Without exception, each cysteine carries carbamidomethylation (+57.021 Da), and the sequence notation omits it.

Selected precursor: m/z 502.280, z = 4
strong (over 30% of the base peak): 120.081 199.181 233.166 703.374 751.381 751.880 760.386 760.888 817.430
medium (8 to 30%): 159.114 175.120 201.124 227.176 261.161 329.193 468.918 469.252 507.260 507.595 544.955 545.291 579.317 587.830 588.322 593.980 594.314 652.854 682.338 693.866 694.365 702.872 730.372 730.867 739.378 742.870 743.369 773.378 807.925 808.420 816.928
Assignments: [(175.120, "y1"), (587.830, "y9²⁺"), (702.872, "y11²⁺"), (468.918, "y11³⁺"), (760.386, "y12²⁺"), (507.260, "y12³⁺"), (816.928, "y13²⁺"), (544.955, "y13³⁺"), (593.980, "y14³⁺"), (227.176, "b2"), (579.317, "y9-NH3²⁺"), (693.866, "y11-H2O²⁺"), (694.365, "y11-NH3²⁺"), (751.381, "y12-H2O²⁺"), (751.880, "y12-NH3²⁺"), (807.925, "y13-H2O²⁺"), (808.420, "y13-NH3²⁺"), (773.378, "b13-NH3²⁺"), (199.181, "a2"), (233.166, "internal IF-CO"), (261.161, "internal IF"), (120.081, "imm F"), (469.252, "y11³⁺+i"), (507.595, "y12³⁺+i"), (545.291, "y13³⁺+i"), (594.314, "y14³⁺+i"), (703.374, "y11²⁺+i"), (760.888, "y12²⁺+i"), (817.430, "y13²⁺+i")]
Proposed peptide: IIFIDTENTFRPDRLR (0.90)
Modified residues: none | Chemical formula: C90H144N26O26 | Theoretical neutral mass: 2005.0745 Da | Cleavages seen: 6 of 15 | Protein: Meiotic recombination protein DMC1/LIM15 homolog (DMC1, Q14565) | Location: 156-171 | Organism: Homo sapiens | Observed mass: 2005.091 Da | Residues the ladder does not order: T6-E7, N8-L15

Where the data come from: The sample comes from Homo sapiens. The sample was digested using trypsin. The fragments were produced by HCD.